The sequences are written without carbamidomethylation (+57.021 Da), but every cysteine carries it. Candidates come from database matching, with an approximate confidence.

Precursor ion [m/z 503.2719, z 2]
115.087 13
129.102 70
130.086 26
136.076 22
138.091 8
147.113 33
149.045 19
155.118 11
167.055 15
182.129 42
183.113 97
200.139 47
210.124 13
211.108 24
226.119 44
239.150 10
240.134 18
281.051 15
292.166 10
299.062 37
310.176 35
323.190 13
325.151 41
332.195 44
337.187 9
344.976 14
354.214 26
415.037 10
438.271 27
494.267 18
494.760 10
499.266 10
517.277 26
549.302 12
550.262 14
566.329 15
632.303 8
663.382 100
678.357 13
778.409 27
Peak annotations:
y1: 147.113
y2: 310.176
y3: 438.271
y4: 566.329
y5: 663.382
y5++: 332.195
y6: 778.409
y1-H2O: 129.102
y1-NH3: 130.086
y2-H2O: 292.166
y4-NH3: 549.302
b2-H2O: 210.124
b2-NH3: 211.108
b3-H2O: 325.151
b5-H2O: 550.262
b6-H2O: 678.357
a2: 200.139
precursor-H2O++: 494.267
precursor-NH3++: 494.760
internal PQ: 226.119
internal PQK: 354.214
internal PQKY: 517.277
imm. Y: 136.076
What it could be:
* QVDPQKYK | high
PTMs: none; Elemental formula: C45H72N12O14; Calculated monoisotopic mass: 1004.5291 Da; Backbone bonds with an ion: 6 of 7; Source protein: Solute carrier family 25 member 3 (Slc25a3, Q8VEM8); Residues: 89-96; Observed mass: 1004.529 Da; Specificity: one end was not made by the enzyme

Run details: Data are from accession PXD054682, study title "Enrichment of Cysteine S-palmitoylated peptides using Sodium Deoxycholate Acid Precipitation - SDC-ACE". Species in the dataset: Acyrthosiphon pisum and Mus musculus. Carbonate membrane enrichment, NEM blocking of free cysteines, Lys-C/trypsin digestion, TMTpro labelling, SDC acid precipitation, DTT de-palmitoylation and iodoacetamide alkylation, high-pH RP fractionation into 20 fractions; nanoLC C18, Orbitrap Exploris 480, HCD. Sample conditions: material: tissue membrane protein fraction (pooled TMT mix of six tissues); tmt channels: kidney, heart, brain, liver, brown adipose tissue, white adipose tissue (2 replicates each), tissue mixture; extract: SDC-ACE enriched de-palmitoylated peptides; method: TMTpro labelling, high pH RP fractionation, Orbitrap Exploris 480, HCD; fraction: high pH fraction 03. The sample was digested using trypsin. Precursors were fragmented using HCD.